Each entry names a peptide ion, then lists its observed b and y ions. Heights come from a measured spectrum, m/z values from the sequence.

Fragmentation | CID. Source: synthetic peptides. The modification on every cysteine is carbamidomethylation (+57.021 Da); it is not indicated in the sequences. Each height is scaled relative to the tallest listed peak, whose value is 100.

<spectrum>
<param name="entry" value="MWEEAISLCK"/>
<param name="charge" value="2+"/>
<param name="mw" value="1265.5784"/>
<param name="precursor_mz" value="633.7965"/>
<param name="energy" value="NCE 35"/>
<Mz>307.143 318.127 420.228 447.170 507.260 568.276 576.212 620.344 647.249 691.381 760.333 820.423 847.365 949.466 960.450 1120.480 1135.545</Mz>
<i>8 36 9 15 76 17 11 27 13 24 41 38 7 100 3 8 11</i>
<ion>"y2" "b2" "y3" "b3" "y4" "y9++" "b4" "y5" "b5" "y6" "b6" "y7" "b7" "y8" "b8" "b9" "y9"</ion>
</spectrum>

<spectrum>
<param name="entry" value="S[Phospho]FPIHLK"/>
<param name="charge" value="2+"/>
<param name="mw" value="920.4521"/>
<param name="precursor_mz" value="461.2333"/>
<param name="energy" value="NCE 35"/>
<Mz>304.200 377.734 412.127 607.393</Mz>
<i>2 1 100 4</i>
<ion>"y5++" "y6++" "b3" "y5"</ion>
</spectrum>

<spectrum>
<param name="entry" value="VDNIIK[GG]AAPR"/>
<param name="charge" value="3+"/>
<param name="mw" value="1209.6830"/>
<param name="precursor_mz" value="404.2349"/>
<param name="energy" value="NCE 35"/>
<Mz>175.119 215.103 272.172 329.146 343.209 385.238 414.246 434.748 442.230 470.267 498.801 555.314 556.315 656.384</Mz>
<i>3 4 27 100 23 64 49 3 20 6 12 35 23 2</i>
<ion>"y1" "b2" "y2" "b3" "y3" "y6++" "y4" "b7++" "b4" "b8++" "y8++" "b5" "y9++" "y5"</ion>
</spectrum>

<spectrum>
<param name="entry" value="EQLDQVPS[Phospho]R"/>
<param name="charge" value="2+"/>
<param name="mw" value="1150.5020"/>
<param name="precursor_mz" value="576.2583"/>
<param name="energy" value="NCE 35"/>
<Mz>175.119 258.108 269.623 333.652 342.117 371.193 391.166 439.170 447.708 486.219 511.737 538.238 614.278 666.297 713.346 781.324 894.408 977.398 1022.467</Mz>
<i>4 4 1 2 20 4 3 100 13 6 10 32 3 5 20 15 8 2 2</i>
<ion>"y1" "b2" "y4++" "y5++" "y2" "b3" "y6++" "y3" "y7++" "b4" "y8++" "y4" "b5" "y5" "b6" "y6" "y7" "b8" "y8"</ion>
</spectrum>

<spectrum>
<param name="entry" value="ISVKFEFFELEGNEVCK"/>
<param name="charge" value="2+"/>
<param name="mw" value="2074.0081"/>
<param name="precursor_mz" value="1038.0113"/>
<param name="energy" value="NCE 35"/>
<Mz>307.143 406.212 428.287 535.254 539.248 575.355 620.834 649.297 686.316 704.398 706.319 713.866 770.888 824.372 835.361 851.466 884.943 888.419 937.953 948.445 964.959 981.469 998.535 1077.488 1127.577 1224.557 1240.661 1369.704 1371.625 1426.725 1500.667 1540.768 1647.736 1669.811 1768.879 1775.831 1928.910</Mz>
<i>9 12 5 11 2 17 2 11 5 22 80 2 3 2 60 31 6 60 47 65 11 17 37 53 35 80 36 68 91 14 70 9 100 16 27 6 5</i>
<ion>"y2" "y3" "b4" "y4" "y9++" "b5" "b10++" "y5" "y11++" "b6" "y6" "b12++" "b13++" "y13++" "y7" "b7" "b15++" "y14++" "y15++" "y8" "b16++" "y16++" "b8" "y9" "b9" "y10" "b10" "b11" "y11" "b12" "y12" "b13" "y13" "b14" "b15" "y14" "b16"</ion>
</spectrum>

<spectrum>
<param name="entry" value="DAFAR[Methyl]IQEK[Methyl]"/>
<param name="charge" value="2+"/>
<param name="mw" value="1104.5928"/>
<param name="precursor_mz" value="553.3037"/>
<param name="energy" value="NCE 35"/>
<Mz>161.128 290.171 334.140 418.230 460.272 495.790 531.314 575.294 688.378 701.430 772.468 816.436 919.536 945.479</Mz>
<i>2 3 2 2 7 100 5 2 2 2 3 5 1 16</i>
<ion>"y1" "y2" "b3" "y3" "y7++" "y8++" "y4" "b5" "b6" "y5" "y6" "b7" "y7" "b8"</ion>
</spectrum>

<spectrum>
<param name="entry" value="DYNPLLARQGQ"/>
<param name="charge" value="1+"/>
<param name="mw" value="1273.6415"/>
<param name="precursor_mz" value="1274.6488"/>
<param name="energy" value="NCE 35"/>
<Mz>672.379 716.361 787.398 882.516 943.500 996.559 1071.558 1128.580 1159.622</Mz>
<i>1 1 2 7 7 3 2 9 100</i>
<ion>"y6" "b6" "b7" "y8" "b8" "y9" "b9" "b10" "y10"</ion>
</spectrum>